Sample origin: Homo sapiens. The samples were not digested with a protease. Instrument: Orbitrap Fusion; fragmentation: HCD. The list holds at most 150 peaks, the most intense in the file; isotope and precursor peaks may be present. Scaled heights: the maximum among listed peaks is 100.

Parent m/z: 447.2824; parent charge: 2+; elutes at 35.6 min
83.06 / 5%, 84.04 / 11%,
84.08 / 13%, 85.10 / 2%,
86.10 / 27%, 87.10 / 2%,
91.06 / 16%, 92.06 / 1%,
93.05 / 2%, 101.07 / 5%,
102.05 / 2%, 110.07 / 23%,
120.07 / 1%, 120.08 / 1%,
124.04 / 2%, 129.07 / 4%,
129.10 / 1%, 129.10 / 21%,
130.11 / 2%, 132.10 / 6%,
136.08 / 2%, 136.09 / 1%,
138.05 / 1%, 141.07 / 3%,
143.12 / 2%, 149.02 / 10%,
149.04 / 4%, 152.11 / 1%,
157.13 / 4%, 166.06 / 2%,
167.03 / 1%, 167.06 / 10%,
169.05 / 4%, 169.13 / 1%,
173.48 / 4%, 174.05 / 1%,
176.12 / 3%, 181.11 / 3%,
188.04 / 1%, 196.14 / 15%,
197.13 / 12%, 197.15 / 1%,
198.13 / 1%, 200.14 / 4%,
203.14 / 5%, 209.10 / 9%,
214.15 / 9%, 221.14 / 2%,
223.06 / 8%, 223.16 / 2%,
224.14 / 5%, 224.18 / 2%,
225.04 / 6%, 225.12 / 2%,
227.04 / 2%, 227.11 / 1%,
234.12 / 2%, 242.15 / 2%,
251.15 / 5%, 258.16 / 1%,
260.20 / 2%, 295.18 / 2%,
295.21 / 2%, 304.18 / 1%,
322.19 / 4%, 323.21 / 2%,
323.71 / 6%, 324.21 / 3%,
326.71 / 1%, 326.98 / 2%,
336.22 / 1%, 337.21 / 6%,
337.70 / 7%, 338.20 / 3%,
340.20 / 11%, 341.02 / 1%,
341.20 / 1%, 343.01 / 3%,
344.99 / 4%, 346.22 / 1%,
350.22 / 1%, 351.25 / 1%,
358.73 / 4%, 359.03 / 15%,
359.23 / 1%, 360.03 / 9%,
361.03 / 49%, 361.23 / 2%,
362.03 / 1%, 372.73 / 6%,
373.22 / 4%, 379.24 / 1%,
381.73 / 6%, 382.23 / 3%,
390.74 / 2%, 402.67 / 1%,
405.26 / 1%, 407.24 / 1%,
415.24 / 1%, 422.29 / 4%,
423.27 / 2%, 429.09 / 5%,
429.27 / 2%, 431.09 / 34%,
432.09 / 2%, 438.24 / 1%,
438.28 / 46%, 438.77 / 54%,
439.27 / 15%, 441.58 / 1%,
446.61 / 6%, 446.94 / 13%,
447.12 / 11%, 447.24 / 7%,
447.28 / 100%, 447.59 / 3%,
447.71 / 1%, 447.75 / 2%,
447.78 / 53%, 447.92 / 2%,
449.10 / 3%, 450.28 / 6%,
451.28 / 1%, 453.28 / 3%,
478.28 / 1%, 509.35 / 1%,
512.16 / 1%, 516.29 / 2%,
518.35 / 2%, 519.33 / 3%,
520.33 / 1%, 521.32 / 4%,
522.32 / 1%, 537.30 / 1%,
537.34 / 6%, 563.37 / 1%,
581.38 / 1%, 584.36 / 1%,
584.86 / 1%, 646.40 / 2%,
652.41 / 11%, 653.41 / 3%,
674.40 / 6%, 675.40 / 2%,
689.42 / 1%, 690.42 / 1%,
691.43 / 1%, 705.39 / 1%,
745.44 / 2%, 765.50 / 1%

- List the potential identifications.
  #1 QLAKIHAI	99%

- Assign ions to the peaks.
  * 132.10 = y1
* 203.14 = y2
* 340.20 = y3
* 453.28 = y4
* 581.38 = y5
* 652.41 = y6
* 326.71 = y6^2+
* 765.50 = y7
* 242.15 = b2
* 691.43 = b6
* 346.22 = b6^2+
* 381.73 = b7^2+
* 322.19 = y3-H2O
* 224.14 = b2-H2O
* 225.12 = b2-NH3
* 295.18 = b3-H2O
* 423.27 = b4-H2O
* 537.34 = b5-NH3
* 674.40 = b6-NH3
* 337.21 = b6-H2O^2+
* 337.70 = b6-NH3^2+
* 745.44 = b7-NH3
* 372.73 = b7-H2O^2+
* 373.22 = b7-NH3^2+
* 101.07 = a1
* 214.15 = a2
* 438.28 = precursor-H2O^2+
* 438.77 = precursor-NH3^2+
* 447.28 = precursor^2+
* 181.11 = HA-CO internal
* 200.14 = AK internal
* 209.10 = HA internal
* 223.16 = IH-CO internal
* 251.15 = IH internal
* 379.24 = KIH internal
* 450.28 = AKIH internal
* 84.04 = imm. Q-NH3
* 84.08 = imm. K-NH3
* 86.10 = imm. L/I
* 110.07 = imm. H
* 87.10 = imm. L/I M+1
* 338.20 = b6-NH3^2+ M+1
* 341.20 = y3 M+1
* 439.27 = precursor-NH3^2+ M+1
* 451.28 = AKIH internal M+1
* 653.41 = y6 M+1
* 675.40 = b6-NH3 M+1

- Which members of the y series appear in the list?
  y1, y2, y3, y4, y5, y6 and y7.

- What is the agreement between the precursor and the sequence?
  We calculate m/z 447.2820, so the error is +0.9 ppm.

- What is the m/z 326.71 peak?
  Ion y6^2+ is the peak at m/z 326.71: the last 6 residues (AKIHAI), charge 2+.

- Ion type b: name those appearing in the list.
  b2, b6 and b7.